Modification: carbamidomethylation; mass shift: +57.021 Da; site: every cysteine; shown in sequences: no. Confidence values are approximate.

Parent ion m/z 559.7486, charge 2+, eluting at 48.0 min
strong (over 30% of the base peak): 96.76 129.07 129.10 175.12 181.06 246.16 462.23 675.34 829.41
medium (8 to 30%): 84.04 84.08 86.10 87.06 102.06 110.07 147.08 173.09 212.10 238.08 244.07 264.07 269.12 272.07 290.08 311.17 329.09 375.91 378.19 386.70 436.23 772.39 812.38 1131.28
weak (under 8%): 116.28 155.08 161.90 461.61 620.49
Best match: ECGPNVSEAR
Probability correct: 0.99
Modifications: only the fixed ones
Elemental formula: C43H71N15O18S
Precursor error: +0.4 ppm
Explained intensity: 54%
Cleavages seen: 6 of 9
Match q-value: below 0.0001
Measured neutral mass: 1117.483 Da
Order taken from the database: E1-C2, N5-V6, S7-E8
Peak labels: 462.23 -> y4, 246.16 -> y2, 829.41 -> y8, 175.12 -> y1, 675.34 -> y6, 212.10 -> int PN, 772.39 -> y7, 102.06 -> a1, 269.12 -> int GPN, 290.08 -> b2, 386.70 -> y7(2+), 378.19 -> y7-NH3(2+), 87.06 -> imm N, 272.07 -> b2-H2O, 84.04 -> imm E-H2O, 329.09 -> b3-H2O, 311.17 -> int PNV, 155.08 -> int GP

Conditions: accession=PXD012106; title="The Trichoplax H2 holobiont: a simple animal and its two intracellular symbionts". The specimen is from Trichoplax sp. H2. Conditions of this sample: material: whole animals. The digest was prepared with trypsin. MS instrument: Q Exactive | fragmentation: HCD.